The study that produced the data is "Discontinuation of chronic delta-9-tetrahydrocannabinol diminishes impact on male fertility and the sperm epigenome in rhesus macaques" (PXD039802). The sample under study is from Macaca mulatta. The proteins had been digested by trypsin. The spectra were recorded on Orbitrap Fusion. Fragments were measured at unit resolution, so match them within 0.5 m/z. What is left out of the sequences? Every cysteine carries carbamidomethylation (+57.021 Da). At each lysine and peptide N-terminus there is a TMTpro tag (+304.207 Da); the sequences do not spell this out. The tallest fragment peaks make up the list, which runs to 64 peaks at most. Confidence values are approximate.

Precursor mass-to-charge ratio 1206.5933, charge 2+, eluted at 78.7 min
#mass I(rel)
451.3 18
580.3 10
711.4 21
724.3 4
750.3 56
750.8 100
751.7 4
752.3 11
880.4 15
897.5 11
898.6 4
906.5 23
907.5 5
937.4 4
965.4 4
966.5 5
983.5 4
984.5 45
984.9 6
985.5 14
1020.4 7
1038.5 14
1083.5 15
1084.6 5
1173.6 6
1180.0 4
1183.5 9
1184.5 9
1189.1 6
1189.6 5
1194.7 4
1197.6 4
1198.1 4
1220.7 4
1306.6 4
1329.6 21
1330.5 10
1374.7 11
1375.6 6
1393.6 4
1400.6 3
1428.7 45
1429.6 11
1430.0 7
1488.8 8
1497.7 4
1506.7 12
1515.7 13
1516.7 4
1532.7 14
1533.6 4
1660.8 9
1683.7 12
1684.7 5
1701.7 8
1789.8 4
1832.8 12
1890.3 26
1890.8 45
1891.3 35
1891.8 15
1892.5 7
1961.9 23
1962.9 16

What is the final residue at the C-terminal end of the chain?
Lysine, symbol K.

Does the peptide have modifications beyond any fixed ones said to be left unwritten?
Negative.

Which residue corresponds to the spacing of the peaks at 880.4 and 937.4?
Delta = 57.0; match: glycine (G) (residue mass 57.0).

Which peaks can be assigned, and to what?
y1 451.3; y2 580.3; y3 711.4; y4 897.5; y5 984.5; y6 1083.5; y8 1374.7; y10 1532.7; y11 1660.8; y12 1789.8; b4 752.3; b5 880.4; b6 937.4; b7 1038.5; b9 1329.6; b10 1428.7; b11 1515.7; b12 1701.7; b13 1832.8; b14 1961.9; y7-NH3 1194.7; b7-H2O 1020.4; b8-H2O 1183.5; b8-NH3 1184.5; b11-H2O 1497.7; b12-H2O 1683.7; a4 724.3; a8 1173.6; a10 1400.6; p-H2O²⁺ 1197.6; y4 M+1 898.6; y6 M+1 1084.6; b9 M+1 1330.5; y8 M+1 1375.6; b10 M+1 1429.6; b11 M+1 1516.7; y10 M+1 1533.6; b14 M+1 1962.9

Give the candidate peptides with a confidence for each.
GTCEQGTYQVSWMEK
Confidence: almost certain, 99%